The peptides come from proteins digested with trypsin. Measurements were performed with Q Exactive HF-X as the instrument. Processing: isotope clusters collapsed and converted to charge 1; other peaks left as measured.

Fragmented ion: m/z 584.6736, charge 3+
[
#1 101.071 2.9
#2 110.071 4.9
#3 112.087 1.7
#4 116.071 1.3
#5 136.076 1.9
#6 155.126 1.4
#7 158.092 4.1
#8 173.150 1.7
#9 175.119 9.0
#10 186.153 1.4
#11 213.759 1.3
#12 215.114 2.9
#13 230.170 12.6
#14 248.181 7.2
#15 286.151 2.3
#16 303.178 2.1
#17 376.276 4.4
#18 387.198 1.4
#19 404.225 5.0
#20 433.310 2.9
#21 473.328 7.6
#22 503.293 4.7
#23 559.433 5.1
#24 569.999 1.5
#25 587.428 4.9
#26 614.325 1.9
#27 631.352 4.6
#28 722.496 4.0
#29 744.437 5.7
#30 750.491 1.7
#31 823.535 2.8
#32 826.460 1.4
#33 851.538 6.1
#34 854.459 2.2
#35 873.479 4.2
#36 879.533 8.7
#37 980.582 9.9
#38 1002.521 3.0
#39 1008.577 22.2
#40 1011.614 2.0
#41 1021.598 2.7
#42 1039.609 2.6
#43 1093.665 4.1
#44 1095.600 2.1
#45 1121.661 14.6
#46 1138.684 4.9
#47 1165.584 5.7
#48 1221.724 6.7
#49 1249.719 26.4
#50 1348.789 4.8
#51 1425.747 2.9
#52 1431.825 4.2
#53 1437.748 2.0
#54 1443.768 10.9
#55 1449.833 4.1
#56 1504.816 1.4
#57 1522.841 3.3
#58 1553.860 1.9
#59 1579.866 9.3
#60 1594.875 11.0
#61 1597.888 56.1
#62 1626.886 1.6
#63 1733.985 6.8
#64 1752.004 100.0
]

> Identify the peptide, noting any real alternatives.
- [+229.1629]-K[+229.1629]YEELQVTAGR - almost certain

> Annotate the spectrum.
175.119 [y1+] | 303.178 [y3+] | 404.225 [y4+] | 503.293 [y5+] | 631.352 [y6+] | 744.437 [y7+] | 873.479 [y8+] | 1002.521 [y9+] | 1165.584 [y10+] | 587.428 [b1+] | 750.491 [b2+] | 879.533 [b3+] | 1008.577 [b4+] | 1121.661 [b5+] | 1249.719 [b6+] | 1348.789 [b7+] | 1449.833 [b8+] | 158.092 [y1-NH3+] | 215.114 [y2-NH3+] | 286.151 [y3-NH3+] | 387.198 [y4-NH3+] | 614.325 [y6-NH3+] | 1431.825 [b8-H2O+] | 559.433 [a1+] | 722.496 [a2+] | 851.538 [a3+] | 980.582 [a4+] | 1093.665 [a5+] | 1221.724 [a6+] | 1752.004 [prec+] | 101.071 [Imm-Q] | 112.087 [Imm-R-NH3] | 136.076 [Imm-Y] | 230.170 [intact tag]

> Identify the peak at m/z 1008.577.
m/z 1008.577 is assigned as b4+, that is, the first 4 residues (KYEE), charge 1+.

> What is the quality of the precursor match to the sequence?
We calculate m/z 584.6734, so the error is +0.4 ppm.

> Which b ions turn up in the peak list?
b1, b2, b3, b4, b5, b6, b7 and b8.

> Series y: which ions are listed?
y1, y3, y4, y5, y6, y7, y8, y9 and y10.